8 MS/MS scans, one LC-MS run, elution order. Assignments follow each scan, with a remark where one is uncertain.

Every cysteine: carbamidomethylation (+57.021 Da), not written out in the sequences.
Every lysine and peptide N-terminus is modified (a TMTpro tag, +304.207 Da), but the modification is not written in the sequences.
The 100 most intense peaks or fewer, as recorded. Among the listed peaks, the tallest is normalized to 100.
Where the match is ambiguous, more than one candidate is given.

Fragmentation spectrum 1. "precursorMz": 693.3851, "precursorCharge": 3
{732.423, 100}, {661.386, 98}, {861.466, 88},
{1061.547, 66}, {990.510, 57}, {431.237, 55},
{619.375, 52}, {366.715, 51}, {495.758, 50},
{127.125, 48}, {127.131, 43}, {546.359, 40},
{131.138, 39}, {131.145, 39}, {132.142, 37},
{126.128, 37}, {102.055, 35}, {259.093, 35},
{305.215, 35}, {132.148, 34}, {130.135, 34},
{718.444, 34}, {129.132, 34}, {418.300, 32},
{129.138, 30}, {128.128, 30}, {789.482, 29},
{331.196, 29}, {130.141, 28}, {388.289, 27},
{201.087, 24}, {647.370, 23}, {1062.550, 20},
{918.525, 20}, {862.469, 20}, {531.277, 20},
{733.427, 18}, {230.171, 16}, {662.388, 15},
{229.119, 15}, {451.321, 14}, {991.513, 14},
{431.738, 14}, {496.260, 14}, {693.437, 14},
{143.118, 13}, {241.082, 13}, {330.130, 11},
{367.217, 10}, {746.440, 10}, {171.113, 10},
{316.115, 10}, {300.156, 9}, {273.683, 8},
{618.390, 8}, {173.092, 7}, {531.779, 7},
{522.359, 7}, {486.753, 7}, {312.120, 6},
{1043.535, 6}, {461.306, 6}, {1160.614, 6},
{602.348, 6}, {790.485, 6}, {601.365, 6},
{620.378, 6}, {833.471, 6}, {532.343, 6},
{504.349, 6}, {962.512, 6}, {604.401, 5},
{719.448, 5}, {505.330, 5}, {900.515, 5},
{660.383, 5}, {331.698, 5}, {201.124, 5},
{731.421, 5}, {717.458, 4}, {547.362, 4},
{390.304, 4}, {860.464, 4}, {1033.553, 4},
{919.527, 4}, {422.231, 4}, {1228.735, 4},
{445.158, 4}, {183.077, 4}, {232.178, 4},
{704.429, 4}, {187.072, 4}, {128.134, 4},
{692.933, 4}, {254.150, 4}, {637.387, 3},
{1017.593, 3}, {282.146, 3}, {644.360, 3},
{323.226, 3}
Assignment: LQDAEEAVEAVN(-17.03)AK
Confidence: likely
Marked peaks: b4 at 732.423; b3 at 661.386; b5 at 861.466; b7 at 1061.547; b6 at 990.510; y3 at 619.375; reporter at 127.125; reporter at 127.131; b2 at 546.359; reporter at 131.138; reporter at 131.145; reporter at 132.142; reporter at 126.128; immonium E at 102.055; EE internal at 259.093; intact tag at 305.215; reporter at 132.148; reporter at 130.135; y4 at 718.444; reporter at 129.132; b1 at 418.300; reporter at 129.138; reporter at 128.128; y5 at 789.482; reporter at 130.141; AE internal at 201.087; b7 isotope at 1062.550; y6 at 918.525; b5 isotope at 862.469; b4 isotope at 733.427; b3 isotope at 662.388; VE internal at 229.119; y1 at 451.321; b6 isotope at 991.513; AV-28 internal at 143.118; EE-18 internal at 241.082; AEE internal at 330.130; AV internal at 171.113; DAE internal at 316.115; EAV internal at 300.156; AE-28 internal at 173.092; y2 at 522.359; AEE-18 internal at 312.120; b7-18 at 1043.535; b8 at 1160.614; y3-17 at 602.348; y5 isotope at 790.485; y3-18 at 601.365; y3 isotope at 620.378; a5 at 833.471; y2-18 at 504.349; a6 at 962.512; y4 isotope at 719.448; y2-17 at 505.330; y6-18 at 900.515; VE-28 internal at 201.124; b2 isotope at 547.362; a1 at 390.304; a7 at 1033.553; y6 isotope at 919.527; DAEE internal at 445.158; AE-18 internal at 183.077; a4 at 704.429; DA internal at 187.072; reporter at 128.134; y7 at 1017.593; EAV-18 internal at 282.146; b3-17 at 644.360

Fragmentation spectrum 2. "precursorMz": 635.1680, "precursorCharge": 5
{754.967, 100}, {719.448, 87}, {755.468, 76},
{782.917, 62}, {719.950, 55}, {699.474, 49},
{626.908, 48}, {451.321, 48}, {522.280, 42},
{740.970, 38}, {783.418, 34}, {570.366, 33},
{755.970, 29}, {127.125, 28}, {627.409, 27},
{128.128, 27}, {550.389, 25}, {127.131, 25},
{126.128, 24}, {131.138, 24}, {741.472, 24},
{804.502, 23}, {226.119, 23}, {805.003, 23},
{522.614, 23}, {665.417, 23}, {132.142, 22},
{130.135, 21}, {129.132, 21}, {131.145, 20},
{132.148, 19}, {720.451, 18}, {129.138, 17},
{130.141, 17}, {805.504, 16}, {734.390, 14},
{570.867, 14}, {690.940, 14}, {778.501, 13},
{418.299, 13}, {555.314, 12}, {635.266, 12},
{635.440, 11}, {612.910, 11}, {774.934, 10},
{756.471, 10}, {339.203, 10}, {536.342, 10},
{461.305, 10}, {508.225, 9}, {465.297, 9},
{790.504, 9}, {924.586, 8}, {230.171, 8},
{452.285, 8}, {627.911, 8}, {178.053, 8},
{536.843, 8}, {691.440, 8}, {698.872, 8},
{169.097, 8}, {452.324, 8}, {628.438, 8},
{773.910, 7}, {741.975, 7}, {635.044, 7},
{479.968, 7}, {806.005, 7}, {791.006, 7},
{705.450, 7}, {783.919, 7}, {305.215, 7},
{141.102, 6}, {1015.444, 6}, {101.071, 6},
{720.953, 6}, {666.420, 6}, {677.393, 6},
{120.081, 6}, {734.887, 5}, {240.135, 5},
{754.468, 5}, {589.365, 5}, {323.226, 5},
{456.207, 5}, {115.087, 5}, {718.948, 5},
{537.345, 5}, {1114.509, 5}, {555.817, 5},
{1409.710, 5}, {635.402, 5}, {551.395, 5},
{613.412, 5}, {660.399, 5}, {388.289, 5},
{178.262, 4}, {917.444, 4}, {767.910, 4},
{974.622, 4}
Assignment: GVAGALRPLLQGAVPAASEPPVLDVK plus a calcium ion in place of two protons (+37.947 Da), site not determined
Confidence: probable
Marked peaks: b13^2 at 754.967; b12^2 at 719.448; b13^2 isotope at 755.468; y12^2 at 782.917; b12^2 isotope at 719.950; b10^2 at 626.908; y1 at 451.321; y12^2 isotope at 783.418; b9^2 at 570.366; b13^2 2nd isotope at 755.970; reporter at 127.125; b10^2 isotope at 627.409; reporter at 128.128; y2 at 550.389; reporter at 127.131; reporter at 126.128; reporter at 131.138; b14^2 at 804.502; b14^2 isotope at 805.003; y3 at 665.417; reporter at 132.142; reporter at 130.135; reporter at 129.132; reporter at 131.145; reporter at 132.148; b12^2 2nd isotope at 720.451; reporter at 129.138; reporter at 130.141; b14^2 2nd isotope at 805.504; y11^2 at 734.390; b9^2 isotope at 570.867; b11^2 at 690.940; y4 at 778.501; b13^2 3rd isotope at 756.471; AVPA internal at 339.203; y7^2 at 536.342; b2 at 461.305; b7^2 at 465.297; PLLQ internal at 452.285; b10^2 2nd isotope at 627.911; y7^2 isotope at 536.843; b11^2 isotope at 691.440; y10^2 at 698.872; PA internal at 169.097; y1 isotope at 452.324; y12-18^2 at 773.910; b14^2 3rd isotope at 806.005; y12^2 2nd isotope at 783.919; intact tag at 305.215; PA-28 internal at 141.102; immonium Q at 101.071; b12^2 3rd isotope at 720.953; y3 isotope at 666.420; y11^2 isotope at 734.887; PAA internal at 240.135; b4 at 589.365; y7^2 2nd isotope at 537.345; y2 isotope at 551.395; b5 at 660.399; y6 at 974.622

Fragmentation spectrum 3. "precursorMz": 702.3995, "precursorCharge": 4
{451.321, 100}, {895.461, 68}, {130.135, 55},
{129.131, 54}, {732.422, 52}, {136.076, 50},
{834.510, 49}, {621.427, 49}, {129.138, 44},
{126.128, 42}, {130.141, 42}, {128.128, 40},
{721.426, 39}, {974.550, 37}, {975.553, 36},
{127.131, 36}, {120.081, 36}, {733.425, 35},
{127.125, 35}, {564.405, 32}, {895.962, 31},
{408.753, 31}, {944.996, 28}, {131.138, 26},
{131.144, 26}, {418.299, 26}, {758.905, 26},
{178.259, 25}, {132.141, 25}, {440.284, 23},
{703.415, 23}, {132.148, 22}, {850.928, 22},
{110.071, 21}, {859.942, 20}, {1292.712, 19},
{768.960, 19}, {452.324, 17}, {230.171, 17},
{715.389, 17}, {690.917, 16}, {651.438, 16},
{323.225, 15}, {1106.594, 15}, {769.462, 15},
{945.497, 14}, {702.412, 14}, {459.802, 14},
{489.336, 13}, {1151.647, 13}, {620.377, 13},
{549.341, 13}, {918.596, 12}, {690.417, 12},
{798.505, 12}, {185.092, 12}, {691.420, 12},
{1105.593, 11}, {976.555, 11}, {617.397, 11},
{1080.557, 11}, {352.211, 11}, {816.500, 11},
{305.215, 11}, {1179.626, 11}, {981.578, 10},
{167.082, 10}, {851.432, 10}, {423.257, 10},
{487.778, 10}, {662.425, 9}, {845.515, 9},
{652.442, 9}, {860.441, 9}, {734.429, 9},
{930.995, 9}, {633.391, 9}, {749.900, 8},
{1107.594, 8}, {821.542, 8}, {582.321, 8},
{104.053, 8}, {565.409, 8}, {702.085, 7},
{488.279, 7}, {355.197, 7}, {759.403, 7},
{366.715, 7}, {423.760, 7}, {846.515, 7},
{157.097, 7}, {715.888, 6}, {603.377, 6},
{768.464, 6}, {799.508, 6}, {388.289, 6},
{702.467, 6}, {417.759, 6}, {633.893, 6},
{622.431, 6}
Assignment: MLISSEDVLHSW(+15.99)AVPSLGLK
Confidence: probable
Marked peaks: y1 at 451.321; b13^2 at 895.461; reporter at 130.135; reporter at 129.131; y3 at 621.427; reporter at 129.138; reporter at 126.128; reporter at 130.141; reporter at 128.128; reporter at 127.131; reporter at 127.125; y2 at 564.405; b13^2 isotope at 895.962; b14^2 at 944.996; reporter at 131.138; reporter at 131.144; b11^2 at 758.905; reporter at 132.141; reporter at 132.148; immonium H at 110.071; b12^2 at 859.942; b9 at 1292.712; y1 isotope at 452.324; b10^2 at 715.389; b14^2 isotope at 945.497; y6^2 at 459.802; b2 at 549.341; y6 at 918.596; b7 at 1080.557; intact tag at 305.215; b8 at 1179.626; b3 at 662.425; b12^2 isotope at 860.441; b11-18^2 at 749.900; y5 at 821.542; immonium M at 104.053; y2 isotope at 565.409; AVPS internal at 355.197; b11^2 isotope at 759.403; b10^2 isotope at 715.888; y3 isotope at 622.431

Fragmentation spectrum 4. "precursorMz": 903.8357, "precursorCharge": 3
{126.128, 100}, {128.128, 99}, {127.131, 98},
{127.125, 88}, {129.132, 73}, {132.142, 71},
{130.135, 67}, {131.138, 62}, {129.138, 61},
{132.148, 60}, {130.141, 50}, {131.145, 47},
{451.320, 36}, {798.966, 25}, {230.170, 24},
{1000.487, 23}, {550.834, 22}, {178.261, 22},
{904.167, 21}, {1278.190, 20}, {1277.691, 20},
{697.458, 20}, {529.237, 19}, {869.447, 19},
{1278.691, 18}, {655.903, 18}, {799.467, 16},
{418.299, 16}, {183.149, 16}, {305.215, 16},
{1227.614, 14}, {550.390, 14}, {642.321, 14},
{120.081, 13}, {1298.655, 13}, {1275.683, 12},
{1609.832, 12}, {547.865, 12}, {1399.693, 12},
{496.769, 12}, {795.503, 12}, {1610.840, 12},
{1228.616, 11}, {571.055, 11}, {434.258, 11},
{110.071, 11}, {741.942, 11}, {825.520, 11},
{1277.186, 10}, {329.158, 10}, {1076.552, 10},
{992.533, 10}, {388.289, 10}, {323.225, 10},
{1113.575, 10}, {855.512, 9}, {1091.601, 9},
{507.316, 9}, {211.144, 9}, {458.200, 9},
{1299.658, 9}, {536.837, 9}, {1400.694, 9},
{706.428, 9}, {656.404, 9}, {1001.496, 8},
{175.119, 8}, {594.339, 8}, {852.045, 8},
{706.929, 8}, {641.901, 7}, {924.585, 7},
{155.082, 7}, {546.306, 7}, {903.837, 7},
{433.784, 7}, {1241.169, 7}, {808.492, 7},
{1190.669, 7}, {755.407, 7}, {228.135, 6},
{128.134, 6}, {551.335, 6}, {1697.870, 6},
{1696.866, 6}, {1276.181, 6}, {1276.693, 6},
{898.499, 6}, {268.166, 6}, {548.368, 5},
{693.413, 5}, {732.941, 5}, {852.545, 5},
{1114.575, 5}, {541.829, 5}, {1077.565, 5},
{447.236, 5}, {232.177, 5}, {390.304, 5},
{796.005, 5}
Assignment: EKFSPLTANLMNLLAEN(-17.03)GR
Confidence: likely
Marked peaks: reporter at 126.128; reporter at 128.128; reporter at 127.131; reporter at 127.125; reporter at 129.132; reporter at 132.142; reporter at 130.135; reporter at 131.138; reporter at 129.138; reporter at 132.148; reporter at 130.141; reporter at 131.145; b9^2 at 798.966; y9 at 1000.487; b4^2 at 550.834; p^3 isotope at 904.167; y5 at 529.237; y8 at 869.447; b6^2 at 655.903; b9^2 isotope at 799.467; intact tag at 305.215; y11 at 1227.614; y6 at 642.321; immonium F at 120.081; y12 at 1298.655; y15 at 1609.832; y13 at 1399.693; y15 isotope at 1610.840; y11 isotope at 1228.616; b1 at 434.258; b8^2 at 741.942; y3 at 329.158; y10 at 1113.575; b10^2 at 855.512; b3^2 at 507.316; y4 at 458.200; y12 isotope at 1299.658; y13 isotope at 1400.694; b7^2 at 706.428; b6^2 isotope at 656.404; y9 isotope at 1001.496; y1 at 175.119; b7^2 isotope at 706.929; p^3 at 903.837; b2^2 at 433.784; y7 at 755.407; reporter at 128.134; b4^2 isotope at 551.335; y16 isotope at 1697.870; y16 at 1696.866; b8-18^2 at 732.941; y10 isotope at 1114.575; b4-18^2 at 541.829

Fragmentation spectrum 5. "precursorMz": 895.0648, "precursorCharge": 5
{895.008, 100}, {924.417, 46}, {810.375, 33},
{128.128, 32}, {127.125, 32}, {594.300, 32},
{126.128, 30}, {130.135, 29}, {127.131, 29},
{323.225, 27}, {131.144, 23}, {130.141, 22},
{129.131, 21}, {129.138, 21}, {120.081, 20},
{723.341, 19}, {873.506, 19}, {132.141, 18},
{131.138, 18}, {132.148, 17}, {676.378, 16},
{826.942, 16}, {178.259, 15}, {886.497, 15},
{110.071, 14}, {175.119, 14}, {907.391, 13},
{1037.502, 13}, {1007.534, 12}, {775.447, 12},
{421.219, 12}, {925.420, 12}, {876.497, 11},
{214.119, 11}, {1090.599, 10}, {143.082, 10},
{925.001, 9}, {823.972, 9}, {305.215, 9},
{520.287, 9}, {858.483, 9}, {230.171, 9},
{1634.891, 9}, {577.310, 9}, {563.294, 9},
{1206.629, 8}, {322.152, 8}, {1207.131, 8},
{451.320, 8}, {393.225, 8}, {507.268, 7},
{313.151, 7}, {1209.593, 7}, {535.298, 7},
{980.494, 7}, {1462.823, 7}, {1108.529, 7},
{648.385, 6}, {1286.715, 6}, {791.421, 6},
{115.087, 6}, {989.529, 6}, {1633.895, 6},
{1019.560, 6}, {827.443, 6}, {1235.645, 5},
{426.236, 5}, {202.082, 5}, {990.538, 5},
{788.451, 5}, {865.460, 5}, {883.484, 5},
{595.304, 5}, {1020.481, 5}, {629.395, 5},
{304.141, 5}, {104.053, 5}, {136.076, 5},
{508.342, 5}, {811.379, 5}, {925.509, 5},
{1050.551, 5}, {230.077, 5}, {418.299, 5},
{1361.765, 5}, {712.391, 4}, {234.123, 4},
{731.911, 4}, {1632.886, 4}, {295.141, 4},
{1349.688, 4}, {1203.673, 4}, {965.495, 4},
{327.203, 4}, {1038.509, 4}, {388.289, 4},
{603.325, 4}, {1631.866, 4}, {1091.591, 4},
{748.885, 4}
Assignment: AALPSHVVTMLDNFPTNLHPMSQLSAAITALNSESNFAR picked at isotope +1
Confidence: likely
Alternative assignments: AALPSHVVTMLDN(+0.98)FPTNLHPMSQLSAAITALNSESNFAR [unlikely]; AALPSHVVTMLDNFPTN(+0.98)LHPMSQLSAAITALNSESNFAR [unlikely]
Marked peaks under the best match: y8 at 924.417; y7 at 810.375; reporter at 128.128; reporter at 127.125; y5 at 594.300; reporter at 126.128; reporter at 130.135; reporter at 127.131; reporter at 131.144; reporter at 130.141; reporter at 129.131; reporter at 129.138; immonium F at 120.081; y6 at 723.341; reporter at 132.141; reporter at 131.138; reporter at 132.148; immonium H at 110.071; y1 at 175.119; y8-17 at 907.391; y9 at 1037.502; PSHV internal at 421.219; y8 isotope at 925.420; intact tag at 305.215; PSHVV internal at 520.287; PTNLH internal at 563.294; PSH internal at 322.152; y3 at 393.225; y4 at 507.268; PTN internal at 313.151; y11 at 1209.593; y10 at 1108.529; PTNL internal at 426.236; y5 isotope at 595.304; y9-17 at 1020.481; PSH-18 internal at 304.141; immonium M at 104.053; y7 isotope at 811.379; PTN-18 internal at 295.141; y9 isotope at 1038.509

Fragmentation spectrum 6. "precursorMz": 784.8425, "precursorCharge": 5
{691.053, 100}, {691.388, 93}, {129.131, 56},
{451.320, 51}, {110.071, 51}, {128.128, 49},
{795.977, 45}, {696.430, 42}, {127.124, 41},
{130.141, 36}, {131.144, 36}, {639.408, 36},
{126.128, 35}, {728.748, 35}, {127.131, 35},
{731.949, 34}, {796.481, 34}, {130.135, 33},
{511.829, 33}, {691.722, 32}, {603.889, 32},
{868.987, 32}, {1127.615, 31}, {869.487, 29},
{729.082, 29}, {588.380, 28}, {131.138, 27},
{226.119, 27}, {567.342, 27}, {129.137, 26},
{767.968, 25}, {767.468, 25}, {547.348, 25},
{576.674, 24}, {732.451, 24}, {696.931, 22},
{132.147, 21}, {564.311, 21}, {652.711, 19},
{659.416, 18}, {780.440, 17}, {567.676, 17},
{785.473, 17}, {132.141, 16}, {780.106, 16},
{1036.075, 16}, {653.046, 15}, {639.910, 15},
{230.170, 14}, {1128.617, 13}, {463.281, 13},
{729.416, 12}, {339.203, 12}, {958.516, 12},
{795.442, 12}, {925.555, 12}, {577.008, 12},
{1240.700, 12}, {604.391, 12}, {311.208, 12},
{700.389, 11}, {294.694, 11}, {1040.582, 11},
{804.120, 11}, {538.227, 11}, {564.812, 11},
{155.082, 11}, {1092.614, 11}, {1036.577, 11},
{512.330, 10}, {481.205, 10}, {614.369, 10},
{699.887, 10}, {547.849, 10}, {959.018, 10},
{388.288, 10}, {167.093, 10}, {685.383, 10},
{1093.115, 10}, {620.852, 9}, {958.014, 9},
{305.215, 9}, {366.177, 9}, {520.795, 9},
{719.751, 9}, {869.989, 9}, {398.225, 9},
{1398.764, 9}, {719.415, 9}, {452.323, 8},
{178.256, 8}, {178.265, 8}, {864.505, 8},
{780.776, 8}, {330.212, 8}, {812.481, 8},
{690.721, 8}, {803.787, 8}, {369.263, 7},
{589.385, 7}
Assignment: KVADALANAAGHLDDLPGALSALSDLH(+15.99)AHK
Confidence: probable
Marked peaks: b15^3 at 691.053; b15^3 isotope at 691.388; reporter at 129.131; y1 at 451.320; immonium H at 110.071; reporter at 128.128; b11^2 at 795.977; b8^2 at 696.430; reporter at 127.124; reporter at 130.141; reporter at 131.144; b7^2 at 639.408; reporter at 126.128; b16^3 at 728.748; reporter at 127.131; b9^2 at 731.949; b11^2 isotope at 796.481; reporter at 130.135; b4^2 at 511.829; b15^3 2nd isotope at 691.722; b6^2 at 603.889; y14^2 at 868.987; y7 at 1127.615; y14^2 isotope at 869.487; b16^3 isotope at 729.082; y2 at 588.380; reporter at 131.138; PGA internal at 226.119; reporter at 129.137; b10^2 isotope at 767.968; b10^2 at 767.468; b5^2 at 547.348; b12^3 at 576.674; b9^2 isotope at 732.451; b8^2 isotope at 696.931; reporter at 132.147; y7^2 at 564.311; b14^3 at 652.711; y3 at 659.416; b18^3 isotope at 780.440; reporter at 132.141; b18^3 at 780.106; b15^2 at 1036.075; b14^3 isotope at 653.046; b7^2 isotope at 639.910; y7 isotope at 1128.617; y5^2 at 463.281; b16^3 2nd isotope at 729.416; LPGA internal at 339.203; y4-17 at 795.442; y5 at 925.555; b12^3 isotope at 577.008; y8 at 1240.700; b6^2 isotope at 604.391; y10^2 isotope at 700.389; y2^2 at 294.694; y6 at 1040.582; b19^3 isotope at 804.120; y7^2 isotope at 564.812; PG internal at 155.082; b16^2 at 1092.614; b15^2 isotope at 1036.577; b4^2 isotope at 512.330; HLDD internal at 481.205; b13^3 at 614.369; y10^2 at 699.887; b5^2 isotope at 547.849; b16^2 isotope at 1093.115; y8^2 at 620.852; intact tag at 305.215; HLD internal at 366.177; y6^2 at 520.795; y14^2 2nd isotope at 869.989; y4-17^2 at 398.225; y10 at 1398.764; y1 isotope at 452.323; b12^2 at 864.505; b18^3 2nd isotope at 780.776; y3^2 at 330.212; b19^3 at 803.787; b1^2 at 369.263; y2 isotope at 589.385

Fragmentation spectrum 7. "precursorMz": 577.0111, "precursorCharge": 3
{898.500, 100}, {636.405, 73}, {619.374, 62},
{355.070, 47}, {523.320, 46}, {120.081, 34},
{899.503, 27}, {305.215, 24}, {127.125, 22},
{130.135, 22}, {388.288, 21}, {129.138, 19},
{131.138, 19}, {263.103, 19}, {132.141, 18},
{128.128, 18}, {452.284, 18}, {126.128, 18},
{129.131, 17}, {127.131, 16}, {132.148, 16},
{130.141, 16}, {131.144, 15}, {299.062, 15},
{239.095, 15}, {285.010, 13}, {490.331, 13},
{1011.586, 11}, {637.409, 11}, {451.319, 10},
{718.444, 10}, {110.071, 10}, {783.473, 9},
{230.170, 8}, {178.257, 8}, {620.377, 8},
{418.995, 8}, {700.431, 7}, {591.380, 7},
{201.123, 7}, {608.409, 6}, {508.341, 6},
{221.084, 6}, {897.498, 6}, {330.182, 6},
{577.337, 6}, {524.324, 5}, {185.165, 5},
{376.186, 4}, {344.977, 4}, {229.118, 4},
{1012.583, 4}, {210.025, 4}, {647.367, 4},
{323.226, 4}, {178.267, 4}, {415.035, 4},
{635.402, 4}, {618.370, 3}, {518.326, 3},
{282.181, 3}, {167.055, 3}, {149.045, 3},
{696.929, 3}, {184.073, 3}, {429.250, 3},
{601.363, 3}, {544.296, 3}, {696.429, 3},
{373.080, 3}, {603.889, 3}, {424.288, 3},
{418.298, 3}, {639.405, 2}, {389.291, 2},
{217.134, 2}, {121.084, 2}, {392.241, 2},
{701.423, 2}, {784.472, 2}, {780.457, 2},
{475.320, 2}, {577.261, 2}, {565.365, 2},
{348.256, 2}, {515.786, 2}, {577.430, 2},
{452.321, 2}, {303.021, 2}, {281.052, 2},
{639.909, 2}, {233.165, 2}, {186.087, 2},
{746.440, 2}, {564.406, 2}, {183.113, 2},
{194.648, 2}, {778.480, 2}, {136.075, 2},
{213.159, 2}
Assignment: FALFDLVE(-18.01)GK
Confidence: probable
Marked peaks: b5 at 898.500; b3 at 636.405; y3 at 619.374; b2 at 523.320; immonium F at 120.081; b5 isotope at 899.503; intact tag at 305.215; reporter at 127.125; reporter at 130.135; reporter at 129.138; reporter at 131.138; FD internal at 263.103; reporter at 132.141; reporter at 128.128; b1 at 452.284; reporter at 126.128; reporter at 129.131; reporter at 127.131; reporter at 132.148; reporter at 130.141; reporter at 131.144; y2-18 at 490.331; b6 at 1011.586; b3 isotope at 637.409; y1 at 451.319; y4 at 718.444; b4 at 783.473; y3 isotope at 620.377; y4-18 at 700.431; DL-28 internal at 201.123; a3 at 608.409; y2 at 508.341; b2 isotope at 524.324; LV-28 internal at 185.165; LFD internal at 376.186; DL internal at 229.118; b6 isotope at 1012.583; y3-18 at 601.363; a1 at 424.288; immonium F isotope at 121.084; y4-17 at 701.423; b4 isotope at 784.472; y1 isotope at 452.321; LV internal at 213.159

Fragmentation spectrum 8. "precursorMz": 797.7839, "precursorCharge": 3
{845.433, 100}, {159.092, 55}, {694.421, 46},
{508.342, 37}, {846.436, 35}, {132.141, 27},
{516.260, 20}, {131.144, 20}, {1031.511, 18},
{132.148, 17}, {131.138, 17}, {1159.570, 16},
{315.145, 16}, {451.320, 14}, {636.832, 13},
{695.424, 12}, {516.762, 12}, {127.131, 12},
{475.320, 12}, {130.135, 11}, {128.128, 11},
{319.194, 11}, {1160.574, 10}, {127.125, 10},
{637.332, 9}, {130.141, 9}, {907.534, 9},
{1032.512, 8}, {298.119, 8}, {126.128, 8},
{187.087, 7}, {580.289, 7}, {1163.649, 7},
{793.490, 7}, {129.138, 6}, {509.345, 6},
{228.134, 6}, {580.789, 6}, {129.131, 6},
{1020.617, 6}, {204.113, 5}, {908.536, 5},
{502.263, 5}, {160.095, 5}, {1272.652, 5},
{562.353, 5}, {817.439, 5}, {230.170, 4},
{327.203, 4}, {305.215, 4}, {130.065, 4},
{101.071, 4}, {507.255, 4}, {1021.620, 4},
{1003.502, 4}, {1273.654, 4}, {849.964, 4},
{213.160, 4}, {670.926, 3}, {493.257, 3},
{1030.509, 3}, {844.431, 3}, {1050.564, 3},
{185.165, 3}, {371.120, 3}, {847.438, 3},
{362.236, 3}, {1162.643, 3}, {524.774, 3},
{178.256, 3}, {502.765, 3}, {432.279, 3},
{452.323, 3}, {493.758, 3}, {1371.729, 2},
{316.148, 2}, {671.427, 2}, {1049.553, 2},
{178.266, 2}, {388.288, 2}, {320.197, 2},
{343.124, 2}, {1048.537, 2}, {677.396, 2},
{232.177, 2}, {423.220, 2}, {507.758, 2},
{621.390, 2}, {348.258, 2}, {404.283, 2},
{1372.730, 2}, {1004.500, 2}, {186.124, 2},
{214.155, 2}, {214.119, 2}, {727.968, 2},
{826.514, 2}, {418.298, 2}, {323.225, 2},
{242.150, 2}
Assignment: GLSD(-18.01)GEWQLVLNVWGK
Confidence: possible
Alternative assignments: GLSDGE(-18.01)WQLVLNVWGK [possible]
Marked peaks under the best match: b6 at 845.433; immonium W at 159.092; y3 at 694.421; y2 at 508.342; b6 isotope at 846.436; reporter at 132.141; reporter at 131.144; b7 at 1031.511; reporter at 132.148; reporter at 131.138; b8 at 1159.570; WQ internal at 315.145; y1 at 451.320; y3 isotope at 695.424; reporter at 127.131; b2 at 475.320; reporter at 130.135; reporter at 128.128; b8 isotope at 1160.574; reporter at 127.125; reporter at 130.141; y5 at 907.534; b7 isotope at 1032.512; reporter at 126.128; y4 at 793.490; reporter at 129.138; y2 isotope at 509.345; LN internal at 228.134; reporter at 129.131; y6 at 1020.617; y5 isotope at 908.536; immonium W isotope at 160.095; b9 at 1272.652; b3 at 562.353; a6 at 817.439; VLN internal at 327.203; intact tag at 305.215; immonium Q at 101.071; y6 isotope at 1021.620; b9 isotope at 1273.654; LV internal at 213.160; LV-28 internal at 185.165; SD(-18.01)GE internal at 371.120; b6 2nd isotope at 847.438; b1 at 362.236; y1 isotope at 452.323; b10 at 1371.729; WQ internal isotope at 316.148; y3-17 at 677.396; b10 isotope at 1372.730; NV-28 internal at 186.124; QL-28 internal at 214.155; NV internal at 214.119; QL internal at 242.150

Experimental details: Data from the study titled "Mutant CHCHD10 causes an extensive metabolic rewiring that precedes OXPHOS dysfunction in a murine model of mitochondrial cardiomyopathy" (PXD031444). Source organism: Mus musculus. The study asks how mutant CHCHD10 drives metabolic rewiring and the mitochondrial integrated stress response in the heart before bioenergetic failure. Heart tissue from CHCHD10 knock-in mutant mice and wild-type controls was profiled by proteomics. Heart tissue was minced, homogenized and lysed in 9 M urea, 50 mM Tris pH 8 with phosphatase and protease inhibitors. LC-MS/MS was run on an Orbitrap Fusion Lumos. Sample conditions: material: heart. Digestion of the proteins employed trypsin. MS instrument: Orbitrap Fusion Lumos | fragmentation: HCD.